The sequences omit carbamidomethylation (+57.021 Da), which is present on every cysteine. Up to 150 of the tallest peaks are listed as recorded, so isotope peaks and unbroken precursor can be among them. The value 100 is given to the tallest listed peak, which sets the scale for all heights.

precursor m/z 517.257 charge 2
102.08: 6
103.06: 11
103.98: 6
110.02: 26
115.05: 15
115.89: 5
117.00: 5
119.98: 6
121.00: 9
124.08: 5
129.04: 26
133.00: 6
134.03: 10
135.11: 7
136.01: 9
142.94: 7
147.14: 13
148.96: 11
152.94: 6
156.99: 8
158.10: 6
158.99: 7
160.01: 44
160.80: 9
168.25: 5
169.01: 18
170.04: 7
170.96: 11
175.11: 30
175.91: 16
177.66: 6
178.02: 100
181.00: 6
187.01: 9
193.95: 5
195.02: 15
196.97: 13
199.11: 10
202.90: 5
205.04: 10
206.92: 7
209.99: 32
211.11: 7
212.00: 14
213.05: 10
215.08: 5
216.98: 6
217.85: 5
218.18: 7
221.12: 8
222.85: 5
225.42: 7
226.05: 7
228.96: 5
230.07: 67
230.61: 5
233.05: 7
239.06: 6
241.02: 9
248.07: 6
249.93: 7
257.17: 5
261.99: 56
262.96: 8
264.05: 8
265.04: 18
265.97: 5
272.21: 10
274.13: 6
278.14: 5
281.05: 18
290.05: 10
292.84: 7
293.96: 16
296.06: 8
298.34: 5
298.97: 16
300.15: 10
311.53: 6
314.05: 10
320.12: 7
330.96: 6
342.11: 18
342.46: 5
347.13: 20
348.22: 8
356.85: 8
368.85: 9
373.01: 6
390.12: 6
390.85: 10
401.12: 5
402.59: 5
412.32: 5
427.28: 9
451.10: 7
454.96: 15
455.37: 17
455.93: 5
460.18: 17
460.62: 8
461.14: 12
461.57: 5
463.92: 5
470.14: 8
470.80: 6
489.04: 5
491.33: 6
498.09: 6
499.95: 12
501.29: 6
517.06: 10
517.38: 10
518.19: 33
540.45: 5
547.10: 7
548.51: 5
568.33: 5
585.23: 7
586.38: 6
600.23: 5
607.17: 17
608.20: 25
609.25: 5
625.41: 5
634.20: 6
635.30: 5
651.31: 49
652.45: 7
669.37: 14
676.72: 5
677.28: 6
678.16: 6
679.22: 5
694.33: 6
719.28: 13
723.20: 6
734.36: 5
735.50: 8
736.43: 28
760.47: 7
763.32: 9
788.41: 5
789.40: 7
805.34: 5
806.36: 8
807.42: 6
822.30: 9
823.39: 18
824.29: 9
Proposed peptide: NPSQFLGDR [0.90]
Mods: none | Theoretical neutral mass: 1032.4989 Da | Explained intensity: 12% | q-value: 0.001 | Neutral mass: 1032.499 Da | Residues the ladder does not order: N1-P2
Annotation: 175.11: y1, 290.05: y2, 347.13: y3, 460.18: y4, 607.17: y5, 822.30: y7, 212.00: b2, 298.97: b3, 805.34: y7-NH3, 195.02: b2-NH3, 281.05: b3-H2O, 669.37: b6-H2O, 119.98: imm(F)

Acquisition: Proteins were proteolysed with trypsin. The data were collected using HCD fragmentation. The fragment scans are low resolution (about ±0.5 m/z).